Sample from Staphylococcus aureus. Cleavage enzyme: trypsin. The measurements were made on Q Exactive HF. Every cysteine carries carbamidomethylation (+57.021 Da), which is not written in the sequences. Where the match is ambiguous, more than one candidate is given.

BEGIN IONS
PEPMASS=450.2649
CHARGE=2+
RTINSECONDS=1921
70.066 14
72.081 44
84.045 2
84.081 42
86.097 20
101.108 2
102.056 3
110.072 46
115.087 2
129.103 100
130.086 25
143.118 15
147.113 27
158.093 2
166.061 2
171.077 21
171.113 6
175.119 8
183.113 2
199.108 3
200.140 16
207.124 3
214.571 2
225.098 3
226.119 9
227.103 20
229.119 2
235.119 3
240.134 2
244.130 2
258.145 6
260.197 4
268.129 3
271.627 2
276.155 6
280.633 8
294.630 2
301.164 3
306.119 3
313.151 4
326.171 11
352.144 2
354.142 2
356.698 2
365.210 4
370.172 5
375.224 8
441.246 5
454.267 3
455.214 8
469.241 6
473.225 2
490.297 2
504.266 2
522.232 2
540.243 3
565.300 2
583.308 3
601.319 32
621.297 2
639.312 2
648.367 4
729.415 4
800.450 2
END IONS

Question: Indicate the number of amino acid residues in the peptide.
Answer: 8 residues.

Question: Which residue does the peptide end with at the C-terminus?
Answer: It is lysine (K).

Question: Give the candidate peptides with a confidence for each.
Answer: VAKPEVEK [0.99]

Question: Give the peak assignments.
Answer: y1-18 at 129.103; Imm-V at 72.081; Imm-K-17 at 84.081; y5 at 601.319; y1 at 147.113; y1-17 at 130.086; a2 at 143.118; Imm-P at 70.066; internal PEV at 326.171; y3 at 375.224; internal PEVE at 455.214; y2 at 276.155; y2-18 at 258.145; b2 at 171.113; y6 at 729.415; y6^2 at 365.210; Imm-E at 102.056; y5^2 at 301.164; y5-18 at 583.308; internal KPEV at 454.267; y4 at 504.266; y7 at 800.450; Imm-K at 101.108; y6-17^2 at 356.698; Imm-E-18 at 84.045